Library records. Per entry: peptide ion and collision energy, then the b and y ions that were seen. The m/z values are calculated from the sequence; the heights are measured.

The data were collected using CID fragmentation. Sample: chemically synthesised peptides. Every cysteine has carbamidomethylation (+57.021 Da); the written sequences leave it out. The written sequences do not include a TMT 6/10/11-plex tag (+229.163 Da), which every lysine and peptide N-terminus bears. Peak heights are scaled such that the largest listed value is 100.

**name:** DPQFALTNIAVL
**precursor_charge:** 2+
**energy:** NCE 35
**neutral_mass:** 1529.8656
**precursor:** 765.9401
m/z,intensité,attribution
630.382,50,y(6)
743.466,25,y(7)
788.414,25,b(5)
901.498,100,b(6)
1002.546,25,b(7)
1116.589,25,b(8)
1229.673,50,b(9)
1300.710,25,b(10)

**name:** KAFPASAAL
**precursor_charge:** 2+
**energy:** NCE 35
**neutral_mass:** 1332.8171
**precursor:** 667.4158
m/z,intensité,attribution
451.797,2,b(4)^2+
487.315,15,b(5)^2+
529.298,6,y(6)
530.831,28,b(6)^2+
566.350,76,b(7)^2+
587.428,7,b(1)
601.869,100,b(8)^2+
805.534,16,b(3)
973.624,3,b(5)
1060.656,1,b(6)
1131.693,1,b(7)

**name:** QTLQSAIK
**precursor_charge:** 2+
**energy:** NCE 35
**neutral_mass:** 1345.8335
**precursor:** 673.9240
m/z,intensité,attribution
358.229,49,b(1)
376.276,83,y(1)
459.276,40,b(2)
489.360,44,y(2)
560.397,33,y(3)
572.361,46,b(3)
647.429,71,y(4)
700.419,52,b(4)
775.488,50,y(5)
787.451,31,b(5)
858.488,49,b(6)
888.572,47,y(6)
971.572,68,b(7)
989.619,100,y(7)

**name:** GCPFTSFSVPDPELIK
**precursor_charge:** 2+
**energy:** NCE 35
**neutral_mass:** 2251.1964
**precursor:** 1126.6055
m/z,intensité,attribution
376.276,8,y(1)
447.222,4,b(2)
489.360,4,y(2)
602.444,8,y(3)
691.344,3,b(4)
792.391,7,b(5)
828.539,100,y(5)
879.423,5,b(6)
943.566,1,y(6)
1026.492,9,b(7)
1040.619,35,y(7)
1113.524,7,b(8)
1139.687,2,y(8)
1212.592,26,b(9)
1226.719,5,y(9)
1373.788,2,y(10)
1424.672,58,b(11)
1460.820,3,y(11)
1561.867,2,y(12)
1650.767,2,b(13)
1763.851,2,b(14)
1805.989,3,y(14)
1876.935,2,b(15)

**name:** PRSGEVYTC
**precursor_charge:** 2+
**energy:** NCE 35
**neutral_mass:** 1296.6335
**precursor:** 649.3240
m/z,intensité,attribution
280.096,24,y(2)
314.192,1,b(4)^2+
327.223,1,b(1)
378.714,28,b(5)^2+
428.248,22,b(6)^2+
443.159,8,y(3)
483.324,6,b(2)
509.780,52,b(7)^2+
542.228,4,y(4)
560.303,100,b(8)^2+
570.356,7,b(3)
627.378,74,b(4)
671.271,2,y(5)
728.292,5,y(6)
756.420,30,b(5)
815.324,3,y(7)
855.489,43,b(6)
971.425,3,y(8)
1018.552,44,b(7)
1119.600,25,b(8)

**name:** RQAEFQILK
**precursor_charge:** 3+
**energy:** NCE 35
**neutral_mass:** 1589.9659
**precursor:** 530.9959
m/z,intensité,attribution
193.639,1,b(1)^2+
245.184,2,y(2)^2+
257.669,2,b(2)^2+
293.187,5,b(3)^2+
301.726,2,y(3)^2+
357.708,40,b(4)^2+
376.276,56,y(1)
386.271,3,b(1)
431.243,18,b(5)^2+
489.360,100,y(2)
495.272,96,b(6)^2+
503.810,2,y(6)^2+
551.814,36,b(7)^2+
585.367,2,b(3)
602.444,49,y(3)
603.358,16,y(8)^2+
608.356,34,b(8)^2+
714.410,10,b(4)
730.502,10,y(4)
861.478,7,b(5)
877.571,11,y(5)
989.537,10,b(6)
1006.613,1,y(6)
1102.621,3,b(7)
1215.705,2,b(8)

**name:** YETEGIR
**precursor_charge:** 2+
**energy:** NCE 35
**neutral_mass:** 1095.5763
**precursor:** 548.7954
m/z,intensité,attribution
175.119,18,y(1)
288.203,2,y(2)
345.224,89,y(3)
393.234,18,b(1)
474.267,5,y(4)
522.276,44,b(2)
575.315,37,y(5)
623.324,13,b(3)
704.357,16,y(6)
752.366,100,b(4)
809.388,59,b(5)
922.472,43,b(6)